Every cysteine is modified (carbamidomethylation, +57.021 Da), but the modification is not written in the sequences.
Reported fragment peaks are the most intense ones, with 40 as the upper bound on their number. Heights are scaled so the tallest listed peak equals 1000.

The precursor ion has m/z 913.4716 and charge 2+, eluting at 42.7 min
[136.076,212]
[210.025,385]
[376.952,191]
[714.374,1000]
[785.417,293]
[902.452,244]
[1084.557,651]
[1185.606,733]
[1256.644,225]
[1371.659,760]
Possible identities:
1) LGQGVDATGELAPEALER [fairly high]
Modified residues: none
Molecular formula: C77H128N22O29
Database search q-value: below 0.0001
Protein match: Ppx/GppA family phosphatase (RAM_42090, A0A9R0P638)
Species: Amycolatopsis mediterranei
Neutral mass: 1824.929 Da
Fragment ions:
m/z 714.374: y6
m/z 785.417: y7
m/z 1084.557: y10
m/z 1185.606: y11
m/z 1256.644: y12
m/z 1371.659: y13

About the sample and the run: Species of origin: Amycolatopsis mediterranei S699. Conditions of this sample: material: cells. The enzyme used for digestion was trypsin. Measured on Q Exactive.